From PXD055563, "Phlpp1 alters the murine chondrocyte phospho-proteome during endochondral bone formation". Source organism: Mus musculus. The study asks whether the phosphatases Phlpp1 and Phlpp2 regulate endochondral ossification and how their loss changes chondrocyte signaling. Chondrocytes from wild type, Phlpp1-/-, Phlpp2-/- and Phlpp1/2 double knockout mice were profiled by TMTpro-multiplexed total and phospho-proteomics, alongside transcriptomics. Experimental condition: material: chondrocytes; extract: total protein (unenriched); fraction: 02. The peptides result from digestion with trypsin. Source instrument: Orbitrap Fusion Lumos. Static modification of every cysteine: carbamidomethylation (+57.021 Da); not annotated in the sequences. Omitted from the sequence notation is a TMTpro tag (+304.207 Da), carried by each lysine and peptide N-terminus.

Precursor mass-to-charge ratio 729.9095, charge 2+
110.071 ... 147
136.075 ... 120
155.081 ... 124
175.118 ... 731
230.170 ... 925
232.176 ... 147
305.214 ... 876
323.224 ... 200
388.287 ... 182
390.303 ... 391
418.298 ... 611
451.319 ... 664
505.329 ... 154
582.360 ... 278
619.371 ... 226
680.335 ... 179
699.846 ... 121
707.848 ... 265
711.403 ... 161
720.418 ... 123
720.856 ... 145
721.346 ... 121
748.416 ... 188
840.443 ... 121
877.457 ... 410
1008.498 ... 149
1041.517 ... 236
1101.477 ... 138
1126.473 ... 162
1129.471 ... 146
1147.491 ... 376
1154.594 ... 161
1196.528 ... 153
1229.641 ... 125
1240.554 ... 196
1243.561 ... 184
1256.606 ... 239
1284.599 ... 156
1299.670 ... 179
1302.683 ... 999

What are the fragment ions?
451.319 y1 +K, 582.360 y2 +M, 711.403 y3 +E, 840.443 y4 +E, 1041.517 y6 +SN, 418.298 b1 +L, 505.329 b2 +S, 619.371 b3 +N, 748.416 b4 +E, 877.457 b5 +E, 1008.498 b6 +M, 390.303 a1, 720.418 a4, 305.214 intact tag

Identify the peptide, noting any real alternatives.
1) LSNEEMK	high, 99%

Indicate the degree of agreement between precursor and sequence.
Calculated m/z 729.9095 implies an error of 0.0 ppm.

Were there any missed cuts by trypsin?
No.

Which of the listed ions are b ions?
b1, b2, b3, b4, b5 and b6.